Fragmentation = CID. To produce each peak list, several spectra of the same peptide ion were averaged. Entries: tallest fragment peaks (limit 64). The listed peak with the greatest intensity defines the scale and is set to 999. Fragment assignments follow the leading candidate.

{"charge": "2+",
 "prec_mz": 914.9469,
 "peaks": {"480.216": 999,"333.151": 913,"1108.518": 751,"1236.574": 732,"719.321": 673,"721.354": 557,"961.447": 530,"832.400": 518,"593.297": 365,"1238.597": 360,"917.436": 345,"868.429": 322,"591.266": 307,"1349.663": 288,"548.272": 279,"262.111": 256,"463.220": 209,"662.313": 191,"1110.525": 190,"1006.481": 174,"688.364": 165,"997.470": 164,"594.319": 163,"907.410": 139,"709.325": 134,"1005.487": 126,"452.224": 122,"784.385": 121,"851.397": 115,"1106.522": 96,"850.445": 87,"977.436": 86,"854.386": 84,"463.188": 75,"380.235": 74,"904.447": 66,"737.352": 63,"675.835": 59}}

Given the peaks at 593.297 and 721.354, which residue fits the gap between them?
The residue mass of glutamine (Q) is 128.059, which matches the gap of 128.057.

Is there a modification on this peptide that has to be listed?
No, none.

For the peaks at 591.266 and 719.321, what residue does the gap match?
Gap: 128.055 | Match: glutamine (Q) | Residue mass: 128.059

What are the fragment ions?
{"b4": 480.216, "b3": 333.151, "y9": 1108.518, "y10": 1236.574, "y6": 719.321, "b6": 721.354, "y8": 961.447, "y7": 832.400, "b5": 593.297, "b10": 1238.597, "b7": 868.429, "y5": 591.266, "y11": 1349.663, "b2": 262.111, "b9": 1110.525, "b8": 997.470, "a4": 452.224, "y13++": 784.385, "b7-NH3": 851.397, "b4-NH3": 463.188}

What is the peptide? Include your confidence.
1. NFAFIQFEIQEDATR | almost certain

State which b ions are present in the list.
b2, b3, b4, b5, b6, b7, b8, b9 and b10.

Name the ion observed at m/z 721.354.
At m/z 721.354 the ion is b6, which denotes the first 6 residues (NFAFIQ), charge 1+.

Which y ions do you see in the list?
y5, y6, y7, y8, y9, y10, y11 and y13.

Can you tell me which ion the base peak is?
The ion b4 accounts for m/z 480.216: the first 4 residues (NFAF), charge 1+.